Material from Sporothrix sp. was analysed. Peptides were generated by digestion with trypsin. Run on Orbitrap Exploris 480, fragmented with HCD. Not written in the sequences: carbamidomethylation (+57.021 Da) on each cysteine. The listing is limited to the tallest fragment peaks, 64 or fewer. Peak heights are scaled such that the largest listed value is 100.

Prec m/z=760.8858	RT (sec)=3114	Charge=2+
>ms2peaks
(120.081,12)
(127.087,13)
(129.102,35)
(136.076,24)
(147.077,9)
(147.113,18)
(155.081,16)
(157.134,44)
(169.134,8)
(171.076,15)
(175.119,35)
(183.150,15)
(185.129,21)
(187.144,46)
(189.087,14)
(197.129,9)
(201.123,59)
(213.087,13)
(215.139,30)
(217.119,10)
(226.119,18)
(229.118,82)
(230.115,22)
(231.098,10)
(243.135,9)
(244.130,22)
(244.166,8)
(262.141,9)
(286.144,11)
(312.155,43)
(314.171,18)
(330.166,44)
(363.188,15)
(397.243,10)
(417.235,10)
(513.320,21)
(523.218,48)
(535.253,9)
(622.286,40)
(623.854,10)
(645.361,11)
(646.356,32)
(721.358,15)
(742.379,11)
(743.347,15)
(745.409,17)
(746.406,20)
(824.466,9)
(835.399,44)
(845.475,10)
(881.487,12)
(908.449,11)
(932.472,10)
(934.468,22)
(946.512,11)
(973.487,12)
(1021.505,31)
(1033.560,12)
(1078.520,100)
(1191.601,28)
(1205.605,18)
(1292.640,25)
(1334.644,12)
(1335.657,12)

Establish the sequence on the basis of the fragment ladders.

The precursor at m/z 760.8858 with charge 2+ has a neutral mass of 1519.757 Da.

With water plus a proton (19.018) as the starting point, the y ladder from the C-terminus reads:
y1 147.113: +128.095 = K
y2 262.141: +115.028 = D
y3 363.188: +101.047 = T
y4 523.218: +160.030 = C(+57.02)
y5 622.286: +99.068 = V
y6 721.358: +99.072 = V
y7 835.399: +114.041 = N
y8 934.468: +99.069 = V
y9 1021.505: +87.037 = S
y10 1078.520: +57.015 = G
y11 1191.601: +113.081 = L/I
Subtract the last y ion from the whole peptide (MH+): 329.16 = a gap of unknown composition

b ladder, starting at 1.007 for a proton, read from the N-terminus:
b2 229.118: +228.111 = possibly D + L/I, or E + V, or M + P
b3 330.166: +101.048 = T

Reading, N- to C-terminus: <228.111>TLGSVNVVCTDK (unresolved stretches are given as masses). Any L could be I.

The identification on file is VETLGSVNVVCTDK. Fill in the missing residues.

228.111 = VE (calculated 228.111)
The peptide's calculated mass is 1519.755 Da.

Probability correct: 0.99
Peak assignments: y10 at 1078.520 | b2 at 229.118 | a2 at 201.123 | y4 at 523.218 | internal TL-CO at 187.144 | b3 at 330.166 | y7 at 835.399 | b3-H2O at 312.155 | y5 at 622.286 | y1-H2O at 129.102 | y9 at 1021.505 | internal TL at 215.139 | y11 at 1191.601 | y8 at 934.468 | y2-H2O at 244.130 | y1 at 147.113 | y3 at 363.188 | y6 at 721.358 | internal ET-H2O at 213.087 | internal ET at 231.098 | y2 at 262.141 | internal TL-H2O at 197.129